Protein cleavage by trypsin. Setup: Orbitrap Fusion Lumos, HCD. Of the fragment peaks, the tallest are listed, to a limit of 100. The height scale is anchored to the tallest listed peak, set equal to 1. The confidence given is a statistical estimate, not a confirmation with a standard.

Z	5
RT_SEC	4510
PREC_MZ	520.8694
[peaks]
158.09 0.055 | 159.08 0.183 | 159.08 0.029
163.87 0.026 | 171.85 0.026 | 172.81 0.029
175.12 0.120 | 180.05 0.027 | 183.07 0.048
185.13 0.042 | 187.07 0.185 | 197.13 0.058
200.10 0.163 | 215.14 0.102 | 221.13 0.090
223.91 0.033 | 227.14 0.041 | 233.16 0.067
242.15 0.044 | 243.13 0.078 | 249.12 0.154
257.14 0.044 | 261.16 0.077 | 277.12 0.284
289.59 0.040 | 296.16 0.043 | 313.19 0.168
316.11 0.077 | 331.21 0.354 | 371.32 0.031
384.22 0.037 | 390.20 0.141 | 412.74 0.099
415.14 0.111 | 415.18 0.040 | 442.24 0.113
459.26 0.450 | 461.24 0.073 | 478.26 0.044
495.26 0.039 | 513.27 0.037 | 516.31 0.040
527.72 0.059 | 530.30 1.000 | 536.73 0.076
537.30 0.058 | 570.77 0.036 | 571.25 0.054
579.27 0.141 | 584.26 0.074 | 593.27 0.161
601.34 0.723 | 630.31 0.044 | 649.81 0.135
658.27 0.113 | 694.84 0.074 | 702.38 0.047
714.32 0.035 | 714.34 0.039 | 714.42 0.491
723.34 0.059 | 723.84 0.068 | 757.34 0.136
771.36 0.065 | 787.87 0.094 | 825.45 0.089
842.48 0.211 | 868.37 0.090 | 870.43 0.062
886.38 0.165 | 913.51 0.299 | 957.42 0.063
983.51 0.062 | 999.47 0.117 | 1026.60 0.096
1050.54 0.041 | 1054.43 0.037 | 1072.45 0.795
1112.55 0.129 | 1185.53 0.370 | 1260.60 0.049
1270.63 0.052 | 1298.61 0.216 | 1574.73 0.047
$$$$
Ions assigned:
m/z 175.12: y1
m/z 331.21: y3
m/z 459.26: y4
m/z 530.30: y5
m/z 601.34: y6
m/z 714.42: y7
m/z 842.48: y8
m/z 913.51: y9
m/z 1026.60: y10
m/z 187.07: b2
m/z 316.11: b3
m/z 415.18: b4
m/z 957.42: b9
m/z 1072.45: b10
m/z 536.73: b10^2
m/z 1185.53: b11
m/z 593.27: b11^2
m/z 1298.61: b12
m/z 649.81: b12^2
m/z 723.34: b13^2
m/z 1574.73: b14
m/z 787.87: b14^2
m/z 158.09: y1-NH3
m/z 442.24: y4-NH3
m/z 513.27: y5-NH3
m/z 257.14: y5-NH3^2
m/z 825.45: y8-NH3
m/z 1054.43: b10-H2O
m/z 527.72: b10-H2O^2
m/z 584.26: b11-H2O^2
m/z 714.34: b13-H2O^2
m/z 159.08: a2
m/z 1270.63: a12
m/z 185.13: int. IA
m/z 200.10: int. AQ
m/z 215.14: int. EI-CO
m/z 233.16: int. LF-CO
m/z 242.15: int. QL
m/z 243.13: int. EI
m/z 249.12: int. FE-CO
m/z 261.16: int. LF
m/z 277.12: int. FE
m/z 313.19: int. IAQ
m/z 384.22: int. AQLA
m/z 390.20: int. LFE
m/z 415.14: int. PSDD
m/z 461.24: int. FEIA
m/z 723.84: b13^2 13C
Best match: GEEVSRPSDDILFEIAQLAAQGVR [99%]
Elemental formula: C112H182N32O39
Precursor error: -5.2 ppm
Backbone bonds with an ion: 17 of 23
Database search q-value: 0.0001
Precursor neutral mass: 2599.311 Da
Order not shown by the fragments: G1-E2, S5-D9, G22-V23